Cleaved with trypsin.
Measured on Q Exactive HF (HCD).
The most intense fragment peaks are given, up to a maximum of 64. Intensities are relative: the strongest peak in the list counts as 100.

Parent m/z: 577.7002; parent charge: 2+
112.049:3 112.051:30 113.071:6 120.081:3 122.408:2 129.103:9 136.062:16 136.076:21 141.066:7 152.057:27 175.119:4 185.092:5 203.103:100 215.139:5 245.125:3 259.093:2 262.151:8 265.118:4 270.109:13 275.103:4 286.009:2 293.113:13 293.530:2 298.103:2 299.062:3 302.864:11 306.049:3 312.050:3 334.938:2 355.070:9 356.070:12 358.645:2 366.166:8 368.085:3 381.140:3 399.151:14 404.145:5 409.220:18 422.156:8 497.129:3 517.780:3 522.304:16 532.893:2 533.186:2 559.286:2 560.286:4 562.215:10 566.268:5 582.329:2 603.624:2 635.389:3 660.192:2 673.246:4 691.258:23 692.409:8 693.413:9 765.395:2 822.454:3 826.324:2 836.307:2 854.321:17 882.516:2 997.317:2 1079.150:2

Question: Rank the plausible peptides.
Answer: S[+79.9663]AEEYEYPS
Probability correct: 0.99

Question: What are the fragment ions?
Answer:
- imm Y, 136.076
- b_2-H3PO4, 141.066
- y_2-H2O, 185.092
- y_2, 203.103
- EE internal, 259.093
- EY-CO internal, 265.118
- b_3-H3PO4, 270.109
- EY-H2O internal, 275.103
- EY internal, 293.113
- y_3, 366.166
- b_3, 368.085
- b_4-H3PO4, 399.151
- EEY-H2O internal, 404.145
- EEY internal, 422.156
- b_4, 497.129
- b_5-H3PO4, 562.215
- b_5, 660.192
- b_6-H3PO4, 691.258
- b_7-H3PO4, 854.321

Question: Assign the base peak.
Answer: At m/z 203.103 the ion is y_2, which denotes the last 2 residues (PS), charge 1+.